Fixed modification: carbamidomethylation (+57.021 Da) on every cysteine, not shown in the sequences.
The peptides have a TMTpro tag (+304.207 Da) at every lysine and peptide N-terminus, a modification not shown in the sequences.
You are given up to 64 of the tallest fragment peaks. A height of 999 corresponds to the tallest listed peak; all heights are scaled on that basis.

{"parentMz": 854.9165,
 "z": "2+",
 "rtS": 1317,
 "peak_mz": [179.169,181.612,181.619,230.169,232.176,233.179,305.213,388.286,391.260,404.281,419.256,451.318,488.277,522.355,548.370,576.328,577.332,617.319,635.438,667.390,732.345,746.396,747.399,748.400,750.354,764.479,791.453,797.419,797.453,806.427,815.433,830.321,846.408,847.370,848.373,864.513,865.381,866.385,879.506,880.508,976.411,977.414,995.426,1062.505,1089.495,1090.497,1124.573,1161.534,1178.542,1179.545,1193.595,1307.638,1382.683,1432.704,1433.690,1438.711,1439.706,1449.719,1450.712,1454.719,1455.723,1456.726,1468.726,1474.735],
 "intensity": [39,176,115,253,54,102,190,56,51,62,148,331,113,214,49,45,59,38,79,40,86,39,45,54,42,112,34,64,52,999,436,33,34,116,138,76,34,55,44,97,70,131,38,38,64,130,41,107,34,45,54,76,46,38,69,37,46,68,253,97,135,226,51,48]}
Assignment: NS[Phospho]EDDELAK
Est. probability: 99%
Modified residues: phosphorylation on S2 | Formula: C56[13C]14H116N13[15N]4O29P | Monoisotopic mass: 1707.8214 Da | Error: -1.7 ppm | Bond coverage: 6 of 8 | Organism: Homo sapiens | Precursor neutral mass: 1707.818 Da | Order taken from the database: S2-D4
Matched peaks: 305.21 is tag ion, 391.26 is a1, 419.26 is b1, 451.32 is y1, 488.28 is b2-H3PO4, 522.36 is y2, 617.32 is b3-H3PO4, 635.44 is y3, 732.35 is b4-H3PO4, 764.48 is y4, 830.32 is b4, 846.41 is parent-NH3(2+), 847.37 is b5-H3PO4, 879.51 is y5, 976.41 is b6-H3PO4, 1089.50 is b7-H3PO4

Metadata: The biological source of the sample is Homo sapiens. The protease here was trypsin. The fragmentation method was HCD, and the measurements were made on Orbitrap Eclipse.